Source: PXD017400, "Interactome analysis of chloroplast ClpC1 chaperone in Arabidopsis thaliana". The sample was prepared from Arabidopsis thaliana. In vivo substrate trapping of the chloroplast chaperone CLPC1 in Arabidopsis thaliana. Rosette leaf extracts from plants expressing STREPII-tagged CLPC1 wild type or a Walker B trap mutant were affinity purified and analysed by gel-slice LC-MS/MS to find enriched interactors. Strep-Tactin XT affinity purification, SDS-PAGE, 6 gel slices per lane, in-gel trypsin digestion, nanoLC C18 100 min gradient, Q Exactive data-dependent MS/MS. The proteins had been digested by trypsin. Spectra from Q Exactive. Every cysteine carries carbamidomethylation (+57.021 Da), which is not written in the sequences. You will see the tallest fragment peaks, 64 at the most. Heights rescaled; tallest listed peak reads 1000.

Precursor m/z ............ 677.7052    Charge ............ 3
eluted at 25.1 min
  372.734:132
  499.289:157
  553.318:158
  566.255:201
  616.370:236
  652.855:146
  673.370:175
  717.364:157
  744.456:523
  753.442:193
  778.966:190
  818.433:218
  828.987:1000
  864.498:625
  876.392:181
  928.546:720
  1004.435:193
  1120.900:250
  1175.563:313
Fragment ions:
y6+ 616.37
y7+ +K 744.46
y7++ 372.73
y16++ 828.99
y17++ +A 864.50
b10+ 1004.44
Peptide call: SSEATEAKEAVAIKEAVAVK
Conf.: highly likely, 90%
Chemical formula: C87H151N23O32; Calculated monoisotopic mass: 2030.0895 Da; Share of listed intensity explained: 47%; Order taken from the database: S1-E3, T5-A10, V11-I13, E15-K20